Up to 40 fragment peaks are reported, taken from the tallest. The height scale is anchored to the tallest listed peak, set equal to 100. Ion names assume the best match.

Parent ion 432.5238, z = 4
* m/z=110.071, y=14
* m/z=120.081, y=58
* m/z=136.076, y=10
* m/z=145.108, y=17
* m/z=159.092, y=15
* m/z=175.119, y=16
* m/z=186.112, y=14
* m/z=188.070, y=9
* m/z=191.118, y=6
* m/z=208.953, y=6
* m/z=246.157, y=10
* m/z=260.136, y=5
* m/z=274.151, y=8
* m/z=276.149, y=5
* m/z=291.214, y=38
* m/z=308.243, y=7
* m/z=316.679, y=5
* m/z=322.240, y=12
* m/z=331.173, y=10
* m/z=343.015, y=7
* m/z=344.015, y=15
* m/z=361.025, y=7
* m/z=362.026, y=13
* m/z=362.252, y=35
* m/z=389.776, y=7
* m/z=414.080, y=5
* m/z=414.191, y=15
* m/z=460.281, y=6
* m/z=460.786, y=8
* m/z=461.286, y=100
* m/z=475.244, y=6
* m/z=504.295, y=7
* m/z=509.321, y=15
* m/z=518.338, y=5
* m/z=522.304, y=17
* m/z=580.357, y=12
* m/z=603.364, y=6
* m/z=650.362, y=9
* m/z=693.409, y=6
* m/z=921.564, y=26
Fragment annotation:
291.21  y(1) +K[+144.1021]
362.25  y(2) +A
509.32  y(3) +F
580.36  y(4) +A
322.24  b(3)²⁺ +[+144.1021]-K[+144.1021]IL
921.56  b(5) +YD
461.29  b(5)²⁺
120.08  imm F
136.08  imm Y
145.11  cleaved tag
Assignment: [+144.1021]-K[+144.1021]ILYDILAFAK[+144.1021]
Estimated probability: 95%
Modified residues: an iTRAQ 4-plex tag on the N-terminus, an iTRAQ 4-plex tag on K1 and an iTRAQ 4-plex tag on K11; Calculated monoisotopic mass: 1726.0758 Da; Precursor mass error: -5.6 ppm; Bonds covered: 6 of 10; From protein: DnaJ homolog subfamily C member 10 (Dnajc10, Q9DC23); Precursor neutral mass: 1726.066 Da; Residues the ladder does not order: K1-L3, Y4-D5

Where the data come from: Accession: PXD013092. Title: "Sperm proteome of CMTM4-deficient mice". Biological source: Mus musculus. Experimental condition: material: sperm; itraq mix: Cmtm4 knockout and wild type. The peptides come from proteins digested with trypsin. Instrument: Q Exactive.